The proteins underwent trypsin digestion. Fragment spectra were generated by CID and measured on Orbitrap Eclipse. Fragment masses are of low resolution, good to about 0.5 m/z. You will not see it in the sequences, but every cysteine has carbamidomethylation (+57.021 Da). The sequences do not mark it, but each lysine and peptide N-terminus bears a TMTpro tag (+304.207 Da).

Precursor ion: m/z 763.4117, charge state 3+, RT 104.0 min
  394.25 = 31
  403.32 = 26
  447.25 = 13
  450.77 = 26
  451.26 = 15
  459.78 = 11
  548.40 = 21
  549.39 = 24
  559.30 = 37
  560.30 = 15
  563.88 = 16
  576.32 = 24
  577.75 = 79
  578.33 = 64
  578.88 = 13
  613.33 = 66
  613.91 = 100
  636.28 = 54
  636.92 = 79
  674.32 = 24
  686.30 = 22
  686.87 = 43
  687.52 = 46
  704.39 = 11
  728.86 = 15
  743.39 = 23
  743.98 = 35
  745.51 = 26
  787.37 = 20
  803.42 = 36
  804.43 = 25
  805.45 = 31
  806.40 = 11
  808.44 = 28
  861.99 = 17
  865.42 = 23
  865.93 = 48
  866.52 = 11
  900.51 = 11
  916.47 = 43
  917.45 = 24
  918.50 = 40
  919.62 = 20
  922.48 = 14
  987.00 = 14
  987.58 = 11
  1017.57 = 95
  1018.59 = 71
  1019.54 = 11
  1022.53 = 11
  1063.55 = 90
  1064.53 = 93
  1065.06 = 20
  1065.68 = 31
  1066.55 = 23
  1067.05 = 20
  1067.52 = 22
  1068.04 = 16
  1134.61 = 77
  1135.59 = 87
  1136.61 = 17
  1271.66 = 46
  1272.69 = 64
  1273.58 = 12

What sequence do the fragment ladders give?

Since the precursor at m/z 763.4117 has charge 3+, its neutral mass is 2287.213 Da.

The y-ion series, read from the C-terminus, with a start of 19.018 (water plus a proton):
y? 559.30: +540.28 = a gap of unknown composition
y? 674.32: +115.02 = D
y? 803.42: +129.10 = E
y? 916.47: +113.05 = L/I
y? 1063.55: +147.08 = F
y? 1134.61: +71.06 = A
y? 1271.66: +137.05 = H
From the last y ion to the intact peptide (MH+): 1016.56 = a gap of unknown composition

b series, reading in from the N-terminus, initial value a proton (1.007):
b2 447.25: +446.24 = tentatively A + A, after taking off the terminal +304.21
b3 576.32: +129.07 = E
b4 704.39: +128.07 = Q
b5 805.45: +101.06 = T
b6 918.50: +113.05 = L/I
b7 1017.57: +99.07 = V

Putting the steps together: (446.24 Da)EQTLVHAFLED(540.28 Da). This is not a full sequence. I and L are not distinguished.

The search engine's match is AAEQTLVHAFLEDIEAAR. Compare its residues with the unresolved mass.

- (tmtpro)-AA: calculated 446.281, observed 446.24
- IEAAR: calculated 540.302, observed 540.28
Calculated mass 2287.213 Da; observed 2287.213 Da.

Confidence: firm, 99%
Peak annotations: b2 (447.25), a3 (548.40), y5 (559.30), y5 isotope (560.30), b3 (576.32), b8++ (577.75), b9++ (613.33), y11++ (636.28), y6 (674.32), b4-H2O or y12++ (686.30), b10++ (686.87), b4 (704.39), b11++ (743.39), b5-H2O (787.37), y7 (803.42), b5 (805.45), b5 isotope (806.40), b12++ (808.44), b13++ (865.93), b6-H2O (900.51), y8 (916.47), y8 isotope (917.45), b6 (918.50), b6 isotope (919.62), b14++ (922.48), b15++ (987.00), b7 (1017.57), b7 isotope (1018.59), b16++ (1022.53), y9 (1063.55), y10 (1134.61), y11 (1271.66)